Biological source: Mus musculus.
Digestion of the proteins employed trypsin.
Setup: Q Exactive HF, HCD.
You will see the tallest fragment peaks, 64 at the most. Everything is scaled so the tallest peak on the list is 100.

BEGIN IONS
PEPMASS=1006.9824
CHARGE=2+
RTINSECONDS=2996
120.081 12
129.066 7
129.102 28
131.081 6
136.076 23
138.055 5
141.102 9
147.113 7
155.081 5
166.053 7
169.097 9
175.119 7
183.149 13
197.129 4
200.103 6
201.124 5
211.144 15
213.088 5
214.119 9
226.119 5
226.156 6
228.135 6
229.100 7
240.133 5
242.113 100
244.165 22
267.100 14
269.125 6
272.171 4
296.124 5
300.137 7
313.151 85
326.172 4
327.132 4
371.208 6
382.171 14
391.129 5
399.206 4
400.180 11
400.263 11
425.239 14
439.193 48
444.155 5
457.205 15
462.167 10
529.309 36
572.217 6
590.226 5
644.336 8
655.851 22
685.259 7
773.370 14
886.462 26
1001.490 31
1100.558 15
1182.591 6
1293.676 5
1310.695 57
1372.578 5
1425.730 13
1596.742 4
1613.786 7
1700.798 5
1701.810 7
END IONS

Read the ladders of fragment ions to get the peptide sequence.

The neutral mass is 2011.950 Da for the 2+ precursor at m/z 1006.9824.

Series: y; read from: C-terminus; start: water plus a proton (19.018):
y1 147.113: +128.095 = K
y2 244.165: +97.052 = P
y3 400.263: +156.098 = R
y4 529.309: +129.046 = E
y5 644.336: +115.027 = D
y7 886.462: +242.126 = possibly E + L/I, or K + N
y8 1001.490: +115.028 = D
y9 1100.558: +99.068 = V
y11 1310.695: +210.137 = possibly L/I + P
y12 1425.730: +115.035 = D
y14 1613.786: +188.056 = possibly G + M
MH+ - last y ion: 399.17 = an unresolved gap

In the b series, reading runs from the N-terminus and begins at a proton (1.007):
b? 242.113: +241.106 = an unresolved gap
b? 313.151: +71.038 = A
b? 400.180: +87.029 = S
b? 457.205: +57.025 = G

Across the two ladders, b 457.205 to the complement of y 1425.730: 131.03 = M

The steps fix [241.106 Da]ASGMD[210.137 Da]VD[242.126 Da]DERPK, where a mass stands for residues that they leave open.

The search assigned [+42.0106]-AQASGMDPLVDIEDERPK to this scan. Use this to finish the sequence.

The gap of 241.106 is [+42.0106]-AQ, calculated 241.106.
The gap of 210.137 is PL, calculated 210.137.
The gap of 242.126 is IE, calculated 242.127.
The whole peptide comes to 2011.952 Da, against 2011.950 measured.

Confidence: high, 99%
Explained peaks: 147.113 [y(1)] | 244.165 [y(2)] | 400.263 [y(3)] | 529.309 [y(4)] | 644.336 [y(5)] | 886.462 [y(7)] | 1001.490 [y(8)] | 1100.558 [y(9)] | 1310.695 [y(11)] | 655.851 [y(11)(2+)] | 1425.730 [y(12)] | 1613.786 [y(14)] | 242.113 [b(2)] | 313.151 [b(3)] | 400.180 [b(4)] | 457.205 [b(5)] | 129.102 [y(1)-H2O] | 226.156 [y(2)-H2O] | 1293.676 [y(11)-NH3] | 296.124 [b(3)-NH3] | 382.171 [b(4)-H2O] | 439.193 [b(5)-H2O] | 685.259 [b(7)-H2O] | 214.119 [a(2)] | 183.149 [int PL-CO] | 200.103 [int QA] | 211.144 [int PL] | 213.088 [int DP] | 326.172 [int DPL] | 391.129 [int SGMD] | 425.239 [int DPLV]